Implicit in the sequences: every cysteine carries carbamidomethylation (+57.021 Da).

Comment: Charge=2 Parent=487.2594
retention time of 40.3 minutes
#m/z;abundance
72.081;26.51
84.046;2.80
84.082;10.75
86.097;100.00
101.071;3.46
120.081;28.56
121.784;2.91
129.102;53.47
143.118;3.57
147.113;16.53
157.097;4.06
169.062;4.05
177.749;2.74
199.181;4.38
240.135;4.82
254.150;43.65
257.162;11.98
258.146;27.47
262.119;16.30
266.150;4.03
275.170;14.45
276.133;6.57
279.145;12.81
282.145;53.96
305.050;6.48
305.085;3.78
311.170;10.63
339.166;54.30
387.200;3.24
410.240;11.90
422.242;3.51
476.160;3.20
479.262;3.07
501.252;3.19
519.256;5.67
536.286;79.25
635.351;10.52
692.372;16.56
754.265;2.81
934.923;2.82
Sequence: (-17.03)-QGIGVGGFQK
Est. probability: 99%
Calculated monoisotopic mass: 972.5029 Da; Share of listed intensity explained: 89%; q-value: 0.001; Order not fixed by the main ion series: Q1-G2
Peaks accounted for: imm(V) 72.08; a1 84.05; imm(K-NH3) 84.08; imm(L/I) 86.10; imm(Q) 101.07; imm(F) 120.08; y1-H2O 129.10; y1 147.11; int. GV 157.10; b2 169.06; a3 254.15; y2-H2O 257.16; y2-NH3 258.15; int. GGF 262.12; y2 275.17; int. FQ 276.13; b3 282.15; a4 311.17; b4 339.17; y3 422.24; y4 479.26; y5-NH3 519.26; y5 536.29; y6 635.35; y7 692.37

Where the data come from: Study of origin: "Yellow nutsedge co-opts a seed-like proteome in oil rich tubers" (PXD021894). The sample: organism: Cyperus esculentus var. sativus. Enzymatic digestion was performed using trypsin. Run on Q Exactive HF, fragmented with HCD.